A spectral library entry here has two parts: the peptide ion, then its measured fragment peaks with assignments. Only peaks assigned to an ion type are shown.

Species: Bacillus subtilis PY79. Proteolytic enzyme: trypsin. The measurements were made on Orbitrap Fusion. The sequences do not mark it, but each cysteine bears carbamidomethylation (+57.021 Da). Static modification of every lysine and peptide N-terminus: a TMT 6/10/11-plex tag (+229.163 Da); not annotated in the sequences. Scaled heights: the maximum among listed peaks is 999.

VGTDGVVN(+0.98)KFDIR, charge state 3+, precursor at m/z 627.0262
120.081	92	imm F
175.120	225	y1
230.171	585	tag ion
271.178	54	y2-NH3
288.204	999	y2
301.245	86	a1
329.240	93	b1
386.262	52	b2
487.311	54	b3
602.338	277	b4
620.364	287	int N(+0.98)KF
659.360	180	b5
730.434	112	a6
735.392	183	int N(+0.98)KFD
758.429	162	b6
857.497	87	b7
907.560	220	y5
972.524	187	b8
1005.560	46	y6-NH3
1022.588	189	y6
1277.750	148	y9
1329.784	55	b9
1550.845	52	y12
1591.881	437	b11
Probability correct: 99%

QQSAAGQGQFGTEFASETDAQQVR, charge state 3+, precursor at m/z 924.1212
120.081	321	imm F
175.119	191	y1
230.170	543	tag ion
257.125	92	int AGQ
274.188	107	y2
330.235	69	a1
358.229	162	b1
402.248	74	y3
486.288	160	b2
530.305	93	y4
555.309	93	b3-H2O
556.295	237	b3-NH3
573.321	255	b3
601.344	121	y5
616.364	93	a4
626.346	88	b4-H2O
644.358	629	b4
687.397	76	a5
715.393	999	b5
772.415	434	b6
872.482	84	a7
900.477	465	b7
957.500	437	b8
1057.556	74	a9
1085.555	558	b9
Probability correct: 90%

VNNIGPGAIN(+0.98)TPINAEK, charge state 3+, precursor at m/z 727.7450
155.082	150	int GP
183.150	415	int PI-CO
211.145	113	int PI
212.104	171	int GPG
226.119	168	int PGA
228.135	42	int NI
230.171	681	tag ion
283.141	59	int GPGA
301.245	112	a1
325.188	125	int PIN
329.240	168	b1
339.204	39	int PGAI
376.277	630	y1
382.210	70	int NIGP
396.226	87	int PINA
443.283	127	b2
487.310	69	y2-H2O
505.320	423	y2
529.331	176	a3
557.326	964	b3
576.357	435	y3
642.416	332	a4
670.411	715	b4
673.375	135	y4-NH3
690.401	999	y4
710.406	89	b5-NH3
803.486	217	y5
824.486	91	b6
853.511	40	a7
864.488	118	b7-NH3
881.506	491	b7
900.537	934	y6
924.549	304	a8
935.519	61	b8-NH3
952.543	505	b8
1001.586	67	y7
1065.627	125	b9
1099.589	43	y8-NH3
1116.610	169	y8
1180.656	76	b10
1281.707	78	b11
Probability correct: 99%